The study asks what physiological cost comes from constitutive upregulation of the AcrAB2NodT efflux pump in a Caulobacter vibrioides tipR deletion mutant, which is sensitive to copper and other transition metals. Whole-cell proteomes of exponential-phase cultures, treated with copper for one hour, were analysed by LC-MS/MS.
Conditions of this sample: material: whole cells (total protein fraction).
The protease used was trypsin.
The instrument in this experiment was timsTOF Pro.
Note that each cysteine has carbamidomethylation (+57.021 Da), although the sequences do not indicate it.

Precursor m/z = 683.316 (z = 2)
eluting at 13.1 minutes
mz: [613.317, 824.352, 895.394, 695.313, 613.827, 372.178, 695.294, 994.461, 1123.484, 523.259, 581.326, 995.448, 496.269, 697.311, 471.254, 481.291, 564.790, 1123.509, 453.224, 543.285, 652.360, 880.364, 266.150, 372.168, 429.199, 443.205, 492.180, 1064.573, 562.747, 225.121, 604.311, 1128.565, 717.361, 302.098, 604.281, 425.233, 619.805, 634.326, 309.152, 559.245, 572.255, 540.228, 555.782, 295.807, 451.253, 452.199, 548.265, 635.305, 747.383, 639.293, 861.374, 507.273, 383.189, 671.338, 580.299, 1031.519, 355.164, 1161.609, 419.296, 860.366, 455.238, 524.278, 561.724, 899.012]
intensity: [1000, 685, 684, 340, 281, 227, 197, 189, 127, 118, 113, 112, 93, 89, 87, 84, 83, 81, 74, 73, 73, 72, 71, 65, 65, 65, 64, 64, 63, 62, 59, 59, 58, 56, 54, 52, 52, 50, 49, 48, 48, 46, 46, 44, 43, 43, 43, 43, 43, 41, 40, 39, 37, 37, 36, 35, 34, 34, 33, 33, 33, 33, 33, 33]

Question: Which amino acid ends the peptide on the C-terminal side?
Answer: Arginine, written R.

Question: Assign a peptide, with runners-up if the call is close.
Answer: ELEVAEGDAYNR
Probability correct: 99%

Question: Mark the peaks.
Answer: 225.121 -> b2-H2O | 302.098 -> EGD internal | 372.178 -> b3 | 429.199 -> EVAE internal | 471.254 -> b4 | 523.259 -> y4 | 524.278 -> b5-H2O | 671.338 -> b6 | 695.313 -> y6 | 824.352 -> y7 | 895.394 -> y8 | 994.461 -> y9 | 1123.509 -> y10

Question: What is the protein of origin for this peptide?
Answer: Outer membrane protein assembly factor BamA (bamA, A0A290MX45), residues 384 to 395 (shared; other genes: 1).

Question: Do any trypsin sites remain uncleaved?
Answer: No missed cleavages.

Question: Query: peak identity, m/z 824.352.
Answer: m/z 824.352 is y7: the last 7 residues (EGDAYNR), charge 1+.

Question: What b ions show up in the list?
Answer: b3, b4 and b6.